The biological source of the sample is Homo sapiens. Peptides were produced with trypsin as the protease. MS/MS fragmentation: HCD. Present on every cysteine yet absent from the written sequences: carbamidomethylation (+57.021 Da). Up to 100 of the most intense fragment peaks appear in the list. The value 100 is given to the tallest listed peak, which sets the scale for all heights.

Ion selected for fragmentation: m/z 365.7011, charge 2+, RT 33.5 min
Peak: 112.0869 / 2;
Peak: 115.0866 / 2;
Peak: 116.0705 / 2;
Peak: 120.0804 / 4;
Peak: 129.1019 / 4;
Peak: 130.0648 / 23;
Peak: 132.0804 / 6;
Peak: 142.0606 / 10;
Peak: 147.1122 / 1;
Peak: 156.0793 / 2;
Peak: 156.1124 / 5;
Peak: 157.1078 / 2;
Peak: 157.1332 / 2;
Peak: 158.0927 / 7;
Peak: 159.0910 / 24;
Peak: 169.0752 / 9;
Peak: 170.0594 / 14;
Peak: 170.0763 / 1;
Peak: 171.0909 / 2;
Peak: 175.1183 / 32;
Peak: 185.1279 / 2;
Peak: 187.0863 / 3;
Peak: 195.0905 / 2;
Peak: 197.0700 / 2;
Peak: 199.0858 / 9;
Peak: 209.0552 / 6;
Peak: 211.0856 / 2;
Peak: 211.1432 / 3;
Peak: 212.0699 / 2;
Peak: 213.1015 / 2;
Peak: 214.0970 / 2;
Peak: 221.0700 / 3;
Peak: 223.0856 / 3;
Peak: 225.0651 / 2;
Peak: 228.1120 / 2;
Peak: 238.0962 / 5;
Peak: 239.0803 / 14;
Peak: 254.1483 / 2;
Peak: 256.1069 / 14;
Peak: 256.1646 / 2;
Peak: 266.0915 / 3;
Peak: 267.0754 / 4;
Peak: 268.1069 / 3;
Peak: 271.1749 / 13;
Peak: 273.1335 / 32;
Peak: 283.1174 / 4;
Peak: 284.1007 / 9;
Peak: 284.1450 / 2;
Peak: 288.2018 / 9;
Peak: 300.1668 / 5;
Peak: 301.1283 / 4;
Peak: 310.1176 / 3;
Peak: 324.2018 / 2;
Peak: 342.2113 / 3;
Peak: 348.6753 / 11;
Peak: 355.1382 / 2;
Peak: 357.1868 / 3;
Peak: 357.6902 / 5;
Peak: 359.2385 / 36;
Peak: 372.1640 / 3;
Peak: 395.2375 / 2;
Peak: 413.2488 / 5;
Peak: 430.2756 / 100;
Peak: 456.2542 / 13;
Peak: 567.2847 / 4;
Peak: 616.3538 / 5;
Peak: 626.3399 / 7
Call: NWAALR (secure)
Modifications: none
Molecular formula: C33H51N11O8
Calculated monoisotopic mass: 729.3922 Da
Bonds covered: 5 of 5
Source protein: Protein arginine N-methyltransferase 6 (PRMT6, Q96LA8)
Position in protein: 77-82
Species: Homo sapiens
Measured neutral mass: 729.388 Da
Annotated peaks:
y1 175.12
y2 288.20
y3 359.24
y4 430.28
y5 616.35
b2 301.13
b3 372.16
y1-H2O 157.11
y1-NH3 158.09
y2-NH3 271.17
y3-NH3 342.21
y4-NH3 413.25
y5-NH3++ 300.17
b2-H2O 283.12
b2-NH3 284.10
b3-NH3 355.14
a2 273.13
precursor-NH3++ 357.19
int. AL-CO 157.13
int. AL 185.13
int. AAL 256.16
imm R-NH3 112.09
imm W 159.09